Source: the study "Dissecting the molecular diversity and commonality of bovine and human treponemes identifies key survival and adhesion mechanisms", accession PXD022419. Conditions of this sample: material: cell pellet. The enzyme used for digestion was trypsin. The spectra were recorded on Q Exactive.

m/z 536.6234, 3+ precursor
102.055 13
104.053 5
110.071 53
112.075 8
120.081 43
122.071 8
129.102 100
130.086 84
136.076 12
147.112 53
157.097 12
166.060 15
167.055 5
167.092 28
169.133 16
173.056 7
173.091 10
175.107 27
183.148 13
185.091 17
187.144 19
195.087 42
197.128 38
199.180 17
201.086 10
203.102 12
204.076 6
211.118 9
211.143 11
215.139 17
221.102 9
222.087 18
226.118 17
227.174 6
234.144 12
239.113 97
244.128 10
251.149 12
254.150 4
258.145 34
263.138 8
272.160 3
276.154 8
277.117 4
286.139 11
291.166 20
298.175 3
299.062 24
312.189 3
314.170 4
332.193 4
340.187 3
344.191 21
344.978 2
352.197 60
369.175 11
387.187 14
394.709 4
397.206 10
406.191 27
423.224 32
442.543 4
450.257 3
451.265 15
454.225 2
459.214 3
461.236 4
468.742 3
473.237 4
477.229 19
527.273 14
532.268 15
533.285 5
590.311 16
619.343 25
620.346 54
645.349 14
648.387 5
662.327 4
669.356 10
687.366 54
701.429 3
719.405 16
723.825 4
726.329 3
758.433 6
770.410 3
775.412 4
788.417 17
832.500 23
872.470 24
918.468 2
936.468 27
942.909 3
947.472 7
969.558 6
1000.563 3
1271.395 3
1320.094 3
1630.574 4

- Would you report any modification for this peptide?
  Yes, it has oxidation on M10.

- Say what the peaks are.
  147.112: y1, 175.107: y3(2+), 450.257: y4, 726.329: y6, 936.468: y8, 468.742: y8(2+), 203.102: b2, 129.102: y1-H2O, 130.086: y1-NH3, 775.412: y7-CH4SO, 872.470: y8-CH4SO, 918.468: y8-H2O, 1000.563: y9-CH4SO, 185.091: b2-H2O, 298.175: b3-H2O, 102.055: imm E, 104.053: imm M

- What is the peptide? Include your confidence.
  TTLLDKPLEM[+15.9949]TTTK (0.99)
Likely interfering peptide: EAILIAEGQK (2+, m/z 536.31): 201.086: b2, 314.170: b3, 332.193: y3, 461.236: y4, 532.268: y5